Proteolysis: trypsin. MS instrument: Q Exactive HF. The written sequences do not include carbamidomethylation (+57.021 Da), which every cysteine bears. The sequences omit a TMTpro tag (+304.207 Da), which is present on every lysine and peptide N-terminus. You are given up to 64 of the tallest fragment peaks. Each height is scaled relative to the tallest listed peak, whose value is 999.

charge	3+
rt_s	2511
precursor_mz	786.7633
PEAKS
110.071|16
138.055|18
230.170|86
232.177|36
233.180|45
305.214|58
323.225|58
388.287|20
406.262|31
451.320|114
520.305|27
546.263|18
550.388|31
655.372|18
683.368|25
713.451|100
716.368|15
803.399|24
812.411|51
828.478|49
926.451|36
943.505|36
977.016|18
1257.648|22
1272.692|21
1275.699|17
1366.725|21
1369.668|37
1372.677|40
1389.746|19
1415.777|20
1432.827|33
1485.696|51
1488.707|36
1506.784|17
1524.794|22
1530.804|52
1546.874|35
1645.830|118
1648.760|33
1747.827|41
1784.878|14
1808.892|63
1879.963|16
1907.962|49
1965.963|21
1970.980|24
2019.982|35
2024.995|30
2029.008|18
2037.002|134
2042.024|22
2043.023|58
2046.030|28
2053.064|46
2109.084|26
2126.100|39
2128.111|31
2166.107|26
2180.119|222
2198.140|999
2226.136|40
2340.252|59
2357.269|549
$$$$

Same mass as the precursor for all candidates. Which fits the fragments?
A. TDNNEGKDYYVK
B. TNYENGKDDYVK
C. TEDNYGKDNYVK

Option B. The b and y ion matches total 8 for A, 18 for B and 8 for C.

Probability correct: 99%
Marked peaks:
b9+	1645.830
y1+	451.320
y3+	713.451
b10+	1808.892
intact tag	305.214
b8+	1530.804
b4+	812.411
b11+	1907.962
y4+	828.478
b5+	926.451
y5+	943.505
y8+	1546.874
y7+	1432.827
b1+	406.262
y2+	550.388
b2+	520.305
b3+	683.368
b7+	1415.777
y11++	977.016
a3+	655.372
a11+	1879.963